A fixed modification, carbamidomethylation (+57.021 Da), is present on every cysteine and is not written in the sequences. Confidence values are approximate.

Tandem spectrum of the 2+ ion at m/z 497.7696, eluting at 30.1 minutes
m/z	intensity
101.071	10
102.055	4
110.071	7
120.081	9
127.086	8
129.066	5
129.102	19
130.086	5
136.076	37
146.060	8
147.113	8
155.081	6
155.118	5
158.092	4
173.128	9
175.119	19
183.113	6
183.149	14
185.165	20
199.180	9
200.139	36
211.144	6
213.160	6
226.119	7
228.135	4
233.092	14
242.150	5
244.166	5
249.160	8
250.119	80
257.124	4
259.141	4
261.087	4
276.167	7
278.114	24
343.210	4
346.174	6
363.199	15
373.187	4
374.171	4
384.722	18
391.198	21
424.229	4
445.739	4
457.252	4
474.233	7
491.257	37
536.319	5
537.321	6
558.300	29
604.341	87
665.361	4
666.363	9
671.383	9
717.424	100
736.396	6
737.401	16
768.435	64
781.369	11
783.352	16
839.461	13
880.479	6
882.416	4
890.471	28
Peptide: NYLLQSTR
Match probability: 0.99
Other possibilities: none
Elemental formula: C43H71N13O14 | Monoisotopic mass: 993.5243 Da | Intensity explained: 49% | Bonds covered: 6 of 7 | Order not fixed by the main ion series: N1-Y2
Fragment ions:
101.071	10	imm Q
102.055	4	unassigned
110.071	7	unassigned
120.081	9	unassigned
127.086	8	unassigned
129.066	5	unassigned
129.102	19	unassigned
130.086	5	unassigned
136.076	37	imm Y
146.060	8	unassigned
147.113	8	unassigned
155.081	6	unassigned
155.118	5	unassigned
158.092	4	y1-NH3
173.128	9	unassigned
175.119	19	y1
183.113	6	unassigned
183.149	14	unassigned
185.165	20	unassigned
199.180	9	unassigned
200.139	36	unassigned
211.144	6	unassigned
213.160	6	unassigned
226.119	7	unassigned
228.135	4	unassigned
233.092	14	unassigned
242.150	5	int(LQ)
244.166	5	unassigned
249.160	8	unassigned
250.119	80	a2
257.124	4	unassigned
259.141	4	y2-NH3
261.087	4	b2-NH3
276.167	7	y2
278.114	24	b2
343.210	4	unassigned
346.174	6	y3-NH3
363.199	15	y3
373.187	4	b3-H2O
374.171	4	b3-NH3
384.722	18	unassigned
391.198	21	b3
424.229	4	unassigned
445.739	4	unassigned
457.252	4	unassigned
474.233	7	y4-NH3
491.257	37	y4
536.319	5	unassigned
537.321	6	unassigned
558.300	29	unassigned
604.341	87	y5
665.361	4	unassigned
666.363	9	unassigned
671.383	9	unassigned
717.424	100	y6
736.396	6	unassigned
737.401	16	unassigned
768.435	64	unassigned
781.369	11	unassigned
783.352	16	unassigned
839.461	13	unassigned
880.479	6	unassigned
882.416	4	unassigned
890.471	28	unassigned

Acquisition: Protease for the digest: trypsin. Instrument | Orbitrap Fusion Lumos.